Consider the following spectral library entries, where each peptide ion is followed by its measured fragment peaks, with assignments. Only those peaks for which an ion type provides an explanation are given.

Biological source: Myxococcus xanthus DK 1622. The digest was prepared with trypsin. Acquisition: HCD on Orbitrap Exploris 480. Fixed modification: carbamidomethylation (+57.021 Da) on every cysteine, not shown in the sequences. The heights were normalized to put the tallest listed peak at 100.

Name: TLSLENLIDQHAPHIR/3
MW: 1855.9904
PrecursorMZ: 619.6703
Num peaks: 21
284.162 20 b3-H2O
302.173 21 b3
357.177 6 internal-LEN
397.246 7 b4-H2O
487.253 9 y8^2+
522.314 46 y4
543.794 17 y9^2+
593.353 19 y5
600.332 8 y10^2+
613.661 8 precursor-H2O^3+
648.843 7 y11-NH3^2+
657.354 20 y11^2+
713.375 10 y6-NH3
721.882 38 y12^2+
730.401 13 y6
778.420 20 y13^2+
813.428 19 y14-NH3^2+
821.939 100 y14^2+
858.473 16 y7
973.502 25 y8
1086.582 16 y9
How sure: almost certain, 99%

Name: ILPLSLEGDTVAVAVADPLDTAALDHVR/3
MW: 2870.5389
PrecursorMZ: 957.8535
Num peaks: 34
280.166 8 internal-PLS-H2O
286.139 7 internal-VAD
298.176 21 internal-PLS
324.228 14 b3
326.170 10 internal-DPL
357.177 10 internal-AVAD
411.251 24 y3
441.741 8 y8^2+
526.277 25 y4
540.305 18 internal-PLSLE
604.325 66 y11^2+
639.355 13 y5
661.841 12 y12^2+
697.355 8 y13^2+
710.394 19 y6
781.430 14 y7
782.415 13 y15^2+
867.460 10 y17^2+
882.474 61 y8
997.511 27 y9
1053.556 14 y21^2+
1109.558 14 y22-NH3^2+
1118.070 10 y22^2+
1118.565 16 y22^2+ isotope
1174.609 8 y23^2+
1207.642 100 y11
1218.125 17 y24^2+
1322.679 42 y12
1323.204 21 y26^2+
1393.708 52 y13
1492.774 21 y14
1563.809 26 y15
1662.897 7 y16
1733.933 9 y17
How sure: almost certain, 99%